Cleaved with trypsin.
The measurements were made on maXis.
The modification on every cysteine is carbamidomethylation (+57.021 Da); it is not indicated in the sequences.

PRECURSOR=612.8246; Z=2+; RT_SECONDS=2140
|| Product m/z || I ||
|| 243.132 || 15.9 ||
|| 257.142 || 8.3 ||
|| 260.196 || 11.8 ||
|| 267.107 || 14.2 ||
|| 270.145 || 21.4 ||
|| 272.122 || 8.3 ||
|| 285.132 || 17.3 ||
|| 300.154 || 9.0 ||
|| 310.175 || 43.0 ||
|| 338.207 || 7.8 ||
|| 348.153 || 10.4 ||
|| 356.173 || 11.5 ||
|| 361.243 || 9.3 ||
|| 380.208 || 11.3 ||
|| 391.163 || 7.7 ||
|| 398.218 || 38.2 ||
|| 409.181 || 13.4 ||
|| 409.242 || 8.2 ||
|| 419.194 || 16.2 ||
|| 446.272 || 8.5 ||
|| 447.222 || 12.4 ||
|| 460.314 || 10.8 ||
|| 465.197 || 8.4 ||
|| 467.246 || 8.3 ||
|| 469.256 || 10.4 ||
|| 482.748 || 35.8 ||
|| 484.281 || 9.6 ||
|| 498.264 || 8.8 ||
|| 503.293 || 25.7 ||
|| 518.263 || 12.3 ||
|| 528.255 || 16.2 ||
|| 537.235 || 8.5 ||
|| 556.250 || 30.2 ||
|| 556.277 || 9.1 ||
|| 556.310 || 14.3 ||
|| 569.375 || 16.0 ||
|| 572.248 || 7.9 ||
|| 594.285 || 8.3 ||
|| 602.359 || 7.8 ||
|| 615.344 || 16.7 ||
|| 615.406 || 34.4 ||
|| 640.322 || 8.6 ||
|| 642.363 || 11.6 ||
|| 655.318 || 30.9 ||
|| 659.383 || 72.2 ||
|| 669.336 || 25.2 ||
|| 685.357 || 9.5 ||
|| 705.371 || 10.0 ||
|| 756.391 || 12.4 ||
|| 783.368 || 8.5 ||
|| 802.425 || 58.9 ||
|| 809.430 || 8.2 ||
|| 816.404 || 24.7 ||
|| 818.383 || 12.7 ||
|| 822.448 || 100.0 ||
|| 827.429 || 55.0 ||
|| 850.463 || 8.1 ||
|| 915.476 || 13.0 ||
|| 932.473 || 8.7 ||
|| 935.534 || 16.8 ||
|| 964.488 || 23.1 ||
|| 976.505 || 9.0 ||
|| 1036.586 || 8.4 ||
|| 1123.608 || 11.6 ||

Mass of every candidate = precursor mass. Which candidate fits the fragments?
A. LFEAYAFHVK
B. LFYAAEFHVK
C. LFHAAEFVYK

Option: C; peptide: LFHAAEFVYK. b and y ions matched in the spectrum: 3 for A, 3 for B and 14 for C.

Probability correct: 99%
Peaks accounted for:
m/z 272.122: int(AAE)
m/z 310.175: y2
m/z 348.153: int(AEF)
m/z 356.173: int(FHA)
m/z 380.208: b3-H2O
m/z 398.218: b3
m/z 409.181: int(HAAE)
m/z 409.242: y3
m/z 419.194: int(AAEF)
m/z 447.222: int(AEFV)
m/z 469.256: b4
m/z 482.748: y8++
m/z 556.277: y9++
m/z 556.310: y4
m/z 669.336: b6
m/z 685.357: y5
m/z 756.391: y6
m/z 816.404: b7
m/z 827.429: y7
m/z 915.476: b8
m/z 964.488: y8